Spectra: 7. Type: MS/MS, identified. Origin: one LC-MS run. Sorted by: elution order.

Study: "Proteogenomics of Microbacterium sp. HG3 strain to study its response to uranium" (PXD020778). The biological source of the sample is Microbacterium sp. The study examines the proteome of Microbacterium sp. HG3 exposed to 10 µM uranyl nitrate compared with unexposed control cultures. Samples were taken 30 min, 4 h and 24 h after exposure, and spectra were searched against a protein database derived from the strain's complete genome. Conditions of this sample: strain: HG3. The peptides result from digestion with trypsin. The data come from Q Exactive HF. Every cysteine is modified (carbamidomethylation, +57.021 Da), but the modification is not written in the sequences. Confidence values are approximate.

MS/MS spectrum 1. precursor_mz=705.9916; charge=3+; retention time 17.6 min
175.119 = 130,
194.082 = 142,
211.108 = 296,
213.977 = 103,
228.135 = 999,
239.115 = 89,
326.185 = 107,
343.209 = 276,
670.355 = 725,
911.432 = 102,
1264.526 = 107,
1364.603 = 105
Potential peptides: {"VQASGATHTADDYEPTEPAR": "90%"}
Elemental formula: C88H134N26O35 | Cleavages seen: 5 of 19
Fragment annotation:
| m/z | ion |
|---|---|
| 175.119 | y1 |
| 343.209 | y3 |
| 670.355 | y6 |
| 1364.603 | y12 |
| 228.135 | b2 |
| 326.185 | y3-NH3 |
| 211.108 | b2-NH3 |
| 239.115 | internal TH |

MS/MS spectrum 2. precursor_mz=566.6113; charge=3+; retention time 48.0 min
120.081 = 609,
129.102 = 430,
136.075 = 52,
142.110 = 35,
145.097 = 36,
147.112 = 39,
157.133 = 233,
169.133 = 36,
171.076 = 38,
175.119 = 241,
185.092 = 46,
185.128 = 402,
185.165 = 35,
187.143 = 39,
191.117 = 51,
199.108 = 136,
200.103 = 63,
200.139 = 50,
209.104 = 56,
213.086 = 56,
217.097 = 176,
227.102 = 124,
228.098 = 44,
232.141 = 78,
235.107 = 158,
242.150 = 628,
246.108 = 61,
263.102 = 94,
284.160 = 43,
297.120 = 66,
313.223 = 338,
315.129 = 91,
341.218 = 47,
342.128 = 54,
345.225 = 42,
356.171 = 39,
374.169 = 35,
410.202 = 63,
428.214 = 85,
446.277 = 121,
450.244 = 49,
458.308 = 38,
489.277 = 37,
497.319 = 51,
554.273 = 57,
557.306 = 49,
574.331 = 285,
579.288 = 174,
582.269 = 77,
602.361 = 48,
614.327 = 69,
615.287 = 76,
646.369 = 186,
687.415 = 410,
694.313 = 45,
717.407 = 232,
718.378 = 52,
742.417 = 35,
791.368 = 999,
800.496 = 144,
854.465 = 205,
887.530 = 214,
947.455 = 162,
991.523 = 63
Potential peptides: {"FDPEFAHHAGMAVIR": "99%"}
Elemental formula: C77H112N22O20S | Cleavages seen: 7 of 14
Fragment annotation:
| m/z | ion |
|---|---|
| 175.119 | y1 |
| 458.308 | y4 |
| 646.369 | y6 |
| 717.407 | y7 |
| 854.465 | y8 |
| 991.523 | y9 |
| 263.102 | b2 |
| 235.107 | a2 |
| 342.128 | internal DPE |
| 356.171 | internal FAH |
| 374.169 | internal PEF |
| 582.269 | internal PEFAH |
| 120.081 | Imm-F |

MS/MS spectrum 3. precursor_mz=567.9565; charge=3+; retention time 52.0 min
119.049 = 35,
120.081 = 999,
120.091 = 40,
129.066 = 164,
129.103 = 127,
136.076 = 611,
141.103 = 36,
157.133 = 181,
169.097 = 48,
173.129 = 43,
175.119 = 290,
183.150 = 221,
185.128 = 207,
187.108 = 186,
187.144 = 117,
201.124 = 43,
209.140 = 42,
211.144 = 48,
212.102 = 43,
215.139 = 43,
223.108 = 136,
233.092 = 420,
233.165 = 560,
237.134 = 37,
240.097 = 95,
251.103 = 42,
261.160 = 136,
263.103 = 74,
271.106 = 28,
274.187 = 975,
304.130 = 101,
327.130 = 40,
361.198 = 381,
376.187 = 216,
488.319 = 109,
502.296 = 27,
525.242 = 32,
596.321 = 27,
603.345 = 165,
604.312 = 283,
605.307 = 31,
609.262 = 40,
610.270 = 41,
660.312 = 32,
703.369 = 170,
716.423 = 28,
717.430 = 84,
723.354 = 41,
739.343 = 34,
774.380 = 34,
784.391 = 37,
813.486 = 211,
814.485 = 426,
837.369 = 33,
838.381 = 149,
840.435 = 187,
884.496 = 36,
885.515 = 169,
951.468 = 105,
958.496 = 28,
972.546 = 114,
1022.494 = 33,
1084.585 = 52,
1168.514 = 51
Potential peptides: {"LFDVSGGSVHVGGTDVR": "90%"}
Elemental formula: C73H116N22O25 | Cleavages seen: 7 of 16
Fragment annotation:
| m/z | ion |
|---|---|
| 175.119 | y1 |
| 274.187 | y2 |
| 604.312 | y6 |
| 703.369 | y7 |
| 840.435 | y8 |
| 261.160 | b2 |
| 376.187 | b3 |
| 605.307 | y13-H2O++ |
| 233.165 | a2 |
| 169.097 | internal VS-H2O |
| 187.108 | internal VS |
| 209.140 | internal VH-CO |
| 237.134 | internal VH |
| 263.103 | internal FD |
| 120.081 | Imm-F |

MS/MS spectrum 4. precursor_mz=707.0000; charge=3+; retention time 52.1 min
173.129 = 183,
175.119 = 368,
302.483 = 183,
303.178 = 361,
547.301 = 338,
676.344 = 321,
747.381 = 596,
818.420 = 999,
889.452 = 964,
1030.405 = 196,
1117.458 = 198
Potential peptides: {"GGDADSRQNESLAAAEMLGAR": "90%"}
Elemental formula: C83H139N29O34S | Cleavages seen: 9 of 20
Fragment annotation:
| m/z | ion |
|---|---|
| 175.119 | y1 |
| 303.178 | y3 |
| 547.301 | y5 |
| 676.344 | y6 |
| 747.381 | y7 |
| 818.420 | y8 |
| 889.452 | y9 |
| 1030.405 | b10 |
| 1117.458 | b11 |

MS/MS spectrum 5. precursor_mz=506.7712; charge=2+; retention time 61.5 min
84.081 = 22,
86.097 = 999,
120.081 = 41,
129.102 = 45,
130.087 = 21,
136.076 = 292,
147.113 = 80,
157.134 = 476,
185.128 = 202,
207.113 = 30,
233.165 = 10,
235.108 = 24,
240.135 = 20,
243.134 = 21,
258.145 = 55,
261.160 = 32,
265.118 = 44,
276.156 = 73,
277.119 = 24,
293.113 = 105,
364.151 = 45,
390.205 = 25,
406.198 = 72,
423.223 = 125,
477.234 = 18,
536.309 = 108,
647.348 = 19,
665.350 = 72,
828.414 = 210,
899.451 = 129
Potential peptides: {"LAYELFEK": "99%"}
Elemental formula: C49H73N9O14 | Cleavages seen: 7 of 7
Fragment annotation:
| m/z | ion |
|---|---|
| 147.113 | y1 |
| 276.156 | y2 |
| 423.223 | y3 |
| 536.309 | y4 |
| 665.350 | y5 |
| 828.414 | y6 |
| 899.451 | y7 |
| 185.128 | b2 |
| 477.234 | b4 |
| 129.102 | y1-H2O |
| 130.087 | y1-NH3 |
| 258.145 | y2-H2O |
| 406.198 | y3-NH3 |
| 157.134 | a2 |
| 207.113 | internal AY-CO |
| 233.165 | internal LF-CO |
| 235.108 | internal AY |
| 243.134 | internal EL |
| 261.160 | internal LF |
| 265.118 | internal YE-CO |
| 277.119 | internal FE |
| 293.113 | internal YE |
| 364.151 | internal AYE |
| 390.205 | internal ELF |
| 84.081 | Imm-K-NH3 |
| 86.097 | Imm-L/I |
| 120.081 | Imm-F |
| 136.076 | Imm-Y |

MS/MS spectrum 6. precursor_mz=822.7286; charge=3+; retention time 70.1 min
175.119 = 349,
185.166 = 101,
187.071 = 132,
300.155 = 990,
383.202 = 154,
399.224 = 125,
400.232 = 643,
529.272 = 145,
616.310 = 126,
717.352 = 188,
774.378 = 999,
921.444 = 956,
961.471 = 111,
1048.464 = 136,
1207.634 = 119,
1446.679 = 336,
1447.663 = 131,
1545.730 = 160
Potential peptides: {"ADIVFCTRPDAEAVFGTSEPQR": "99%"}
Elemental formula: C106H164N30O36S | Cleavages seen: 11 of 21
Fragment annotation:
| m/z | ion |
|---|---|
| 175.119 | y1 |
| 400.232 | y3 |
| 529.272 | y4 |
| 616.310 | y5 |
| 717.352 | y6 |
| 774.378 | y7 |
| 921.444 | y8 |
| 187.071 | b2 |
| 300.155 | b3 |
| 399.224 | b4 |
| 1446.679 | b13 |
| 1545.730 | b14 |
| 383.202 | y3-NH3 |

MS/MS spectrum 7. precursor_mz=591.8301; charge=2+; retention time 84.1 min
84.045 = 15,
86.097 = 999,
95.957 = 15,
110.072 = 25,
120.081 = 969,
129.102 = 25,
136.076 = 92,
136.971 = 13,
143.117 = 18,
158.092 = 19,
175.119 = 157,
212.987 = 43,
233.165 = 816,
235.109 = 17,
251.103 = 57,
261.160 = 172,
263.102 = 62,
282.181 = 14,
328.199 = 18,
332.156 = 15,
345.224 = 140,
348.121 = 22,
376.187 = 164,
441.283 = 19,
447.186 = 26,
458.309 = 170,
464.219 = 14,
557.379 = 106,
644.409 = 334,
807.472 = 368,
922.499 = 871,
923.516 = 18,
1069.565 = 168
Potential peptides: {"LFDYSVIGIR": "99%"}
Elemental formula: C56H87N13O15 | Cleavages seen: 8 of 9
Fragment annotation:
| m/z | ion |
|---|---|
| 175.119 | y1 |
| 345.224 | y3 |
| 458.309 | y4 |
| 557.379 | y5 |
| 644.409 | y6 |
| 807.472 | y7 |
| 922.499 | y8 |
| 1069.565 | y9 |
| 261.160 | b2 |
| 376.187 | b3 |
| 158.092 | y1-NH3 |
| 328.199 | y3-NH3 |
| 441.283 | y4-NH3 |
| 233.165 | a2 |
| 235.109 | internal FD-CO |
| 251.103 | internal YS |
| 263.102 | internal FD |
| 86.097 | Imm-L/I |
| 120.081 | Imm-F |
| 136.076 | Imm-Y |